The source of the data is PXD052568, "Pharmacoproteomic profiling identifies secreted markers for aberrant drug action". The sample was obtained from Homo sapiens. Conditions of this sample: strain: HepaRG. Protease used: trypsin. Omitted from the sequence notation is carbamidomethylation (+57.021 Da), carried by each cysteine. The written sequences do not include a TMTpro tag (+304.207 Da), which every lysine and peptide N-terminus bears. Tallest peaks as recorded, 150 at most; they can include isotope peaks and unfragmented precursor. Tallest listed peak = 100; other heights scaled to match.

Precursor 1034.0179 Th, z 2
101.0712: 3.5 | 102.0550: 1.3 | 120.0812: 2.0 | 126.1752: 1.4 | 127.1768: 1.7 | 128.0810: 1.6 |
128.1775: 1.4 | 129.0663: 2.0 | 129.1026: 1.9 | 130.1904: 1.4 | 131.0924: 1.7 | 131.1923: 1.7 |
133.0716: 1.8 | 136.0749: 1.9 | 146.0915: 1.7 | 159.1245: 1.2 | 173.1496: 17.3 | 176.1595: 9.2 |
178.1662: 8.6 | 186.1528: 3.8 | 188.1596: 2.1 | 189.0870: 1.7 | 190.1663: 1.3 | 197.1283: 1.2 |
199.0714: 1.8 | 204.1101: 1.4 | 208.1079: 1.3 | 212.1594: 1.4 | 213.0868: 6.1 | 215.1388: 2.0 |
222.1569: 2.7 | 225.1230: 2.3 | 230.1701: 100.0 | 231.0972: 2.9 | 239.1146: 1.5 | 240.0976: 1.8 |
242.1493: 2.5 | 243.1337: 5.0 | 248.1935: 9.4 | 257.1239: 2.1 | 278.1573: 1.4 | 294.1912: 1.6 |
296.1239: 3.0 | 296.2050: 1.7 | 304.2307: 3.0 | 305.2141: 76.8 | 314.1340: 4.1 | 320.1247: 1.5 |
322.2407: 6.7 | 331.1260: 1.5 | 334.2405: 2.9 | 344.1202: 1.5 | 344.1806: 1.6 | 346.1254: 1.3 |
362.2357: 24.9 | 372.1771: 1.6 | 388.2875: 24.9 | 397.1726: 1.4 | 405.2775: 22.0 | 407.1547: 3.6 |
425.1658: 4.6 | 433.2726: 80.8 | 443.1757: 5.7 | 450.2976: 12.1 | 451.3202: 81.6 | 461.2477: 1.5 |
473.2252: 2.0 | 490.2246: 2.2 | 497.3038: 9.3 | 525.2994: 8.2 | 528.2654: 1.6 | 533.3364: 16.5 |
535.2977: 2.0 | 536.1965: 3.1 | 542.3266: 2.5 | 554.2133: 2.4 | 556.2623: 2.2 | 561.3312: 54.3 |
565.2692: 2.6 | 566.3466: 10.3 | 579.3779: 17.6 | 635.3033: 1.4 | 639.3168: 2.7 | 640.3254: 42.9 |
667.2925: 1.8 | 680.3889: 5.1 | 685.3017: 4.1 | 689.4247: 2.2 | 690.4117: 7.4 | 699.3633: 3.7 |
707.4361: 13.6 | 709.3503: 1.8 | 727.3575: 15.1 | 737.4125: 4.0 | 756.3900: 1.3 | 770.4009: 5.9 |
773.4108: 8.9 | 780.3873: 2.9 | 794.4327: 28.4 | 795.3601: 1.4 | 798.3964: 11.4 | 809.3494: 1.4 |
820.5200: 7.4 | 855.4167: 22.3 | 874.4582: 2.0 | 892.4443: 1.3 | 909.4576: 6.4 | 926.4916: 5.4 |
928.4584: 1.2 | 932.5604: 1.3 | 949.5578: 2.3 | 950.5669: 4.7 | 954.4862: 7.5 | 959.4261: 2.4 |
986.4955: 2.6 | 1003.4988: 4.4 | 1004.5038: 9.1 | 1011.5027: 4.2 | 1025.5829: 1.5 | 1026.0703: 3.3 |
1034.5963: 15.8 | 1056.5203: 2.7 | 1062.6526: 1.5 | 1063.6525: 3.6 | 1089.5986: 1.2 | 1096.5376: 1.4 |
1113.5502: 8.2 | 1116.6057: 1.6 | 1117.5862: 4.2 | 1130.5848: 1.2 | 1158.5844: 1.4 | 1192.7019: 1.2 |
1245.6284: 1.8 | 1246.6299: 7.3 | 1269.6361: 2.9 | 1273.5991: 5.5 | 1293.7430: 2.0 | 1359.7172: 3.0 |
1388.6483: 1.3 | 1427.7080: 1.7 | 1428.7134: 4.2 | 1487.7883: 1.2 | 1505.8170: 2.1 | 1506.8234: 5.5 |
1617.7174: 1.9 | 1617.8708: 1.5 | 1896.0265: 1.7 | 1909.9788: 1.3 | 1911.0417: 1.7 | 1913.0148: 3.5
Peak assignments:
451.3202 y1
566.3466 y2
680.3889 y3
737.4125 y4
794.4327 y5
909.4576 y6
1056.5203 y7
1113.5502 y8
1269.6361 y10
1427.7080 y12
362.2357 b1
525.2994 b2
640.3254 b3
727.3575 b4
798.3964 b5
855.4167 b6
954.4862 b7
1011.5027 b8
1158.5844 b9
1273.5991 b10
709.3503 b4-H2O
780.3873 b5-H2O
334.2405 a1
497.3038 a2
699.3633 a4
770.4009 a5
926.4916 a7
1130.5848 a9
320.1247 int GFD
331.1260 int DSAG
344.1202 int DGGN
120.0812 Imm-F
136.0749 Imm-Y
305.2141 cleaved tag
Candidate sequences:
1. GYDSAGVGFDGGNDK (prob. 99%)
Chemical formula: C77[13C]14H137N19[15N]4O31
Calculated mass: 2066.0202 Da
Precursor mass error: +0.5 ppm
Share of listed intensity explained: 38%
Cleavages seen: 14 of 14
Source protein: Glutamine--fructose-6-phosphate aminotransferase [isomerizing] 1 (GFPT1, Q06210)
Taxon: Homo sapiens
Measured neutral mass: 2066.021 Da